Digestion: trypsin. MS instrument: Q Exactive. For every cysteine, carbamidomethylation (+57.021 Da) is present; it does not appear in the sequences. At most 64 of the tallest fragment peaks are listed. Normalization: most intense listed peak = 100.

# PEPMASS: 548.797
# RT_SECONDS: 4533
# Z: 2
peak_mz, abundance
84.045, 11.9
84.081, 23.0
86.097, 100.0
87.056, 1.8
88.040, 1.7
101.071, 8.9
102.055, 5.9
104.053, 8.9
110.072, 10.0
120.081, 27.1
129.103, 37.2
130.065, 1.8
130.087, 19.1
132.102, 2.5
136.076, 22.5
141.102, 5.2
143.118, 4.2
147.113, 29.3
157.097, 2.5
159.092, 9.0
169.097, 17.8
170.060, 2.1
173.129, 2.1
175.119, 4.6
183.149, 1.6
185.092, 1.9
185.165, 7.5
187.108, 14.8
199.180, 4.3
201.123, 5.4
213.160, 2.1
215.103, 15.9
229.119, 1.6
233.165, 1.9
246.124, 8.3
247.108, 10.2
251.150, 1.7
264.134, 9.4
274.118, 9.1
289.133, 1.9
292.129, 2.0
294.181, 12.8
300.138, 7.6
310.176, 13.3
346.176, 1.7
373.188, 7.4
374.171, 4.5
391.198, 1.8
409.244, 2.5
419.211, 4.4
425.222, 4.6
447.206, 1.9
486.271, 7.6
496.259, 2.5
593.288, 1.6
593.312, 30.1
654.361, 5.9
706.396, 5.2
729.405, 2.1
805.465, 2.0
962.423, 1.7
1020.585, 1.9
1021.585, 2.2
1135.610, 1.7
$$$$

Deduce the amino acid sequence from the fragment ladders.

The precursor is at m/z 548.797, its charge is 2+, and its neutral mass is 1095.579 Da.

y series from the C-terminal end, starting value H2O + H+ (19.018):
y1 147.113: +128.095 = K
y2 294.181: +147.068 = F
y3 425.222: +131.041 = M
y4 496.259: +71.037 = A
y5 593.312: +97.053 = P
y6 706.396: +113.084 = L/I
y7 805.465: +99.069 = V
Last y ion to whole peptide (MH+): 291.12 = perhaps Q + Y (order unknown)

Reading from the N-terminal end, the b series starts at a proton (1.007):
b2 292.129: +291.122 = perhaps Q + Y (order unknown)
b3 391.198: +99.069 = V

Partial sequence: <291.122>VLPAMFK. L is written for L/I.

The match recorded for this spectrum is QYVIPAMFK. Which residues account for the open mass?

- QY: calculated 291.122, observed 291.122
The whole peptide comes to 1095.579 Da, against 1095.579 measured.

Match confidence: 99%
Ion assignments: 84.045 (immonium Q-NH3) | 84.081 (immonium K-NH3) | 86.097 (immonium L/I) | 101.071 (a1) | 104.053 (immonium M) | 120.081 (immonium F) | 129.103 (y1-H2O) | 130.087 (y1-NH3) | 136.076 (immonium Y) | 141.102 (internal PA-CO) | 147.113 (y1) | 169.097 (internal PA) | 185.165 (internal VI-CO) | 213.160 (internal VI) | 264.134 (a2) | 274.118 (b2-H2O) | 292.129 (b2) | 294.181 (y2) | 300.138 (internal PAM) | 373.188 (b3-H2O) | 374.171 (b3-NH3) | 391.198 (b3) | 425.222 (y3) | 447.206 (internal PAMF) | 486.271 (b4-H2O) | 496.259 (y4) | 593.312 (y5) | 654.361 (b6-H2O) | 706.396 (y6) | 805.465 (y7)